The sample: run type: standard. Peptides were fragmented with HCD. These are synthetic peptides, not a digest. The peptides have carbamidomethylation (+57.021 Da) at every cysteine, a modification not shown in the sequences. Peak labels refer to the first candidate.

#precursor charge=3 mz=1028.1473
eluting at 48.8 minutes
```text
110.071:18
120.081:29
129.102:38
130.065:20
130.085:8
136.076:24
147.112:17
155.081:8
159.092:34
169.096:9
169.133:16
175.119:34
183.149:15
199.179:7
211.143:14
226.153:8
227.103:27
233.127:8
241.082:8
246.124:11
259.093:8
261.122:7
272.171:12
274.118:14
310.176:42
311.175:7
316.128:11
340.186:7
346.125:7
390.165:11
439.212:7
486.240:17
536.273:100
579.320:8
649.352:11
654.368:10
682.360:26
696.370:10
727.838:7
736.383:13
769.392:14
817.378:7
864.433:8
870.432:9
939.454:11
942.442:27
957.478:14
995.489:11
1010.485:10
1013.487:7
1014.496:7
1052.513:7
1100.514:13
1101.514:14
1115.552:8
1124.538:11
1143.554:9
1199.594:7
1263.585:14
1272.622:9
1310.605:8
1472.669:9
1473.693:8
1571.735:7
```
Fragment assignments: y1-H2O (129.10); y1-NH3 (130.09); imm Y (136.08); y1 (147.11); imm W (159.09); internal-LP-CO (183.15); internal-LP (211.14); internal-PE (227.10); internal-EE-H2O (241.08); internal-SW-CO (246.12); internal-EE (259.09); internal-SW (274.12); y2 (310.18); internal-WE (316.13); internal-LPE (340.19); internal-PEY (390.17); y3 (439.21); b5 (486.24); y4 (536.27); y5 (649.35); a7 (654.37); b7 (682.36); b14-H2O++ (727.84); y6 (736.38); b8 (769.39); y7 (864.43); b9 (870.43); b10-H2O (939.45); b10 (957.48); y8 (995.49); a11 (1115.55); y9 (1124.54); b11 (1143.55); y10 (1310.61); b14 (1472.67); b15 (1571.74)
Proposed peptide: GRGTNPVSTSWEEAVNSWEMQSLPEYK (0.99)
Elemental formula: C134H200N36O46S | Calculated mass: 3081.4138 Da | Precursor error: +2.0 ppm | Matched intensity: 64% | Observed mass: 3081.420 Da